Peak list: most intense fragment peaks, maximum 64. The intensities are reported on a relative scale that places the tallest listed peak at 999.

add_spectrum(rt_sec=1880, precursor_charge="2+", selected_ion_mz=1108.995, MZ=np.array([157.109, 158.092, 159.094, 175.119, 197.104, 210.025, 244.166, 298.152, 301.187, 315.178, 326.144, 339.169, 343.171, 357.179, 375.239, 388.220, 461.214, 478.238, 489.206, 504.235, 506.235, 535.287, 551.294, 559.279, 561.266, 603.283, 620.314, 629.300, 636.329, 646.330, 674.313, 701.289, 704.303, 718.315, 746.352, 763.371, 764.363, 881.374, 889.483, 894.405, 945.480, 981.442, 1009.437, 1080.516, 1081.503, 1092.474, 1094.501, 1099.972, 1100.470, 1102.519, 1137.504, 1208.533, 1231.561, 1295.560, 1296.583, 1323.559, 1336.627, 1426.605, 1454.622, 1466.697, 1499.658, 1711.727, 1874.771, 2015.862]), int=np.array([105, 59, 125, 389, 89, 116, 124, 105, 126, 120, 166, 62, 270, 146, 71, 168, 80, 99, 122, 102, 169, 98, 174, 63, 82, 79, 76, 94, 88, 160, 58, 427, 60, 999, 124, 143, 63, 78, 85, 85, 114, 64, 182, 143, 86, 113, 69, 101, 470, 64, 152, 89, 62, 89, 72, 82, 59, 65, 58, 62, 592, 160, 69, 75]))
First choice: RGEYPDYQQWMGFSD(-h2o)SIR
Confidence: fair
Also possible: RGEYPDYQQWMGFS(-h2o)DSIR, speculative
Fragment assignments, assuming the first: 175.12 [y1], 375.24 [y3], 559.28 [y5], 763.37 [y7], 894.41 [y8], 1208.53 [y10], 1336.63 [y11], 1499.66 [y12], 1711.73 [y14], 343.17 [b3], 506.24 [b4], 603.28 [b5], 718.32 [b6], 881.37 [b7], 1009.44 [b8], 1137.50 [b9], 1323.56 [b10], 1454.62 [b11], 157.11 [y1-H2O], 158.09 [y1-NH3], 746.35 [y7-NH3], 197.10 [b2-NH3], 326.14 [b3-NH3], 489.21 [b4-NH3], 701.29 [b6-NH3], 315.18 [a3], 478.24 [a4], 981.44 [a8], 1099.97 [precursor-H2O²⁺], 1100.47 [precursor-NH3²⁺], 159.09 [W immonium]

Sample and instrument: Sample organism: Mus musculus. Sample details: strain: C57BL/6J; material: retina; extract: global proteome (no glycan enrichment). Proteins were cut into peptides with trypsin. The spectra come from LTQ Orbitrap Velos, and fragmentation was by HCD.